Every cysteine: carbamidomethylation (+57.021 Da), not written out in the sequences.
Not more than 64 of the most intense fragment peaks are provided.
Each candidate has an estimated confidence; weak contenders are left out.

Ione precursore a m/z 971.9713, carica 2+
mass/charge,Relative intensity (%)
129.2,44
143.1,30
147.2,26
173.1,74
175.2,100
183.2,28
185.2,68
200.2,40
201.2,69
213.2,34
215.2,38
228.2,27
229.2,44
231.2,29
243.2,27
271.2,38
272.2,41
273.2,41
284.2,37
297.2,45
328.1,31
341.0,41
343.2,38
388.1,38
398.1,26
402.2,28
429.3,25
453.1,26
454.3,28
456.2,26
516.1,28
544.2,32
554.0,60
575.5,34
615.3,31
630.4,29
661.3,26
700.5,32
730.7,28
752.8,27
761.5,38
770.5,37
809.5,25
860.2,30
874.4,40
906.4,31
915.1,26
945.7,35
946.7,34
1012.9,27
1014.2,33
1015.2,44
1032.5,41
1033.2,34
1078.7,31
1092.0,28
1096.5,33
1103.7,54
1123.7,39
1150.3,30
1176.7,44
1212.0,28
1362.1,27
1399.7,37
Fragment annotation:
y_1 175.2
y_7 761.5
y_8 874.4
y_9 945.7
y_10 1032.5
y_11 1103.7
y_14 1399.7
y_14^2+ 700.5
b_2 229.2
b_3 328.1
b_4 429.3
b_5 544.2
a_2 201.2
Ranked matches: {"LDVTDPAQASALADDVADR": "almost certain, 99%"}
Chemical formula: C80H131N23O33; Calculated mass: 1941.9280 Da; Bond coverage: 10 of 18; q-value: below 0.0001; Source protein: Short-chain dehydrogenase/reductase SDR (MSMEI_3033, I7G1A4); Residues: 66-84; Taxon: Mycolicibacterium smegmatis; Neutral mass: 1941.928 Da

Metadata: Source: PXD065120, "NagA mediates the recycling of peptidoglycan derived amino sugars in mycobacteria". The sample was sourced from Mycolicibacterium smegmatis. Conditions of this sample: material: whole cells; medium: Middlebrook 7H9; time: mid-exponential phase (OD600 0.8); genotype: wild type. Digestion was done with trypsin. Measured on Orbitrap Fusion. Fragment m/z values are accurate only to about 0.5.